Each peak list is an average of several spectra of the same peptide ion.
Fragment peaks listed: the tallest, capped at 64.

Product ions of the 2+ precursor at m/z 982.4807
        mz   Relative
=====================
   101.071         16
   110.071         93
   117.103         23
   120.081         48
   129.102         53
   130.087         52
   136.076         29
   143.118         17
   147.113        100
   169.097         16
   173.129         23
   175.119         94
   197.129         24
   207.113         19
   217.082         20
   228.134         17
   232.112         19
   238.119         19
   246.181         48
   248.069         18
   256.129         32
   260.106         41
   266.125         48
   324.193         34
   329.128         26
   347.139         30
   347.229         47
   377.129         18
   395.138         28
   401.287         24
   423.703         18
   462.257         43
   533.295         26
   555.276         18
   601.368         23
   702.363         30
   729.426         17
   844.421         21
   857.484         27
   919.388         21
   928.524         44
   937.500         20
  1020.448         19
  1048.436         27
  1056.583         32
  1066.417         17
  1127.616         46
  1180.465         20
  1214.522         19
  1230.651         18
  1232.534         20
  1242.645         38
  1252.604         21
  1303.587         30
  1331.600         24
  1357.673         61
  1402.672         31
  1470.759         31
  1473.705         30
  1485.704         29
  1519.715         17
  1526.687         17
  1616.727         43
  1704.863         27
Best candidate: VC(+57.02)SFLDDAQAQQAELIR
Posterior probability: 0.99
Lower-ranked matches: -
Calculated mass: 1962.9469 Da; Backbone bonds with an ion: 13 of 16; Protein match: Phenylacetaldehyde dehydrogenase (feaB, P80668); Protein's organism: Escherichia coli
Peaks accounted for:
175.119 y1
1357.673 y12
120.081 imm. F
1127.616 y10
928.524 y8
260.106 b2
1242.645 y11
1056.583 y9
1470.759 y13
347.139 b3
395.138 C(+57.02)SF internal
857.484 y7
1704.863 y15
329.128 b3-H2O
401.287 y3
601.368 y5
844.421 y15-NH3²⁺
232.112 a2
377.129 C(+57.02)SF-H2O internal
729.426 y6
101.071 imm. Q

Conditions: The specimen is from Escherichia coli. MS/MS fragmentation: HCD.